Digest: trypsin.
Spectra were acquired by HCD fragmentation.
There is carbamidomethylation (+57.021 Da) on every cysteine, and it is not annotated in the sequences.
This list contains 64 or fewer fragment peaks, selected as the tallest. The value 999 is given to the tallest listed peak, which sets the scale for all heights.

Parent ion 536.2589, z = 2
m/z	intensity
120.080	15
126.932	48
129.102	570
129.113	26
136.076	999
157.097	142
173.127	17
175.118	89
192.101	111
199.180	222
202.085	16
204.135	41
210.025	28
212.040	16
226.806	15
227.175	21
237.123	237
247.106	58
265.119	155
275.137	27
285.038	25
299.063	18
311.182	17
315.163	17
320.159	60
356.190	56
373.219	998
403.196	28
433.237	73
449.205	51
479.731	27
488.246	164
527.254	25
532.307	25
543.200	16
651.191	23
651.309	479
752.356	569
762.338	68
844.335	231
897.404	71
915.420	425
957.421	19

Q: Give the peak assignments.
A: a2 at 129.102, immonium R at 129.113, immonium Y at 136.076, b2 at 157.097, y1 at 175.118, int(YT-CO) at 237.123, int(YT-H2O) at 247.106, int(YT) at 265.119, b3 at 320.159, y3-NH3 at 356.190, y3 at 373.219, b4-H2O at 403.196, y7-H2O++ at 449.205, y4 at 488.246, precursor-H2O++ at 527.254, y5 at 651.309, y6 at 752.356, b8 at 897.404, y7 at 915.420

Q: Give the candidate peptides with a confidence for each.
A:
* GVYTYDPTR (very strong, 99%)

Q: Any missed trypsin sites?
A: Zero.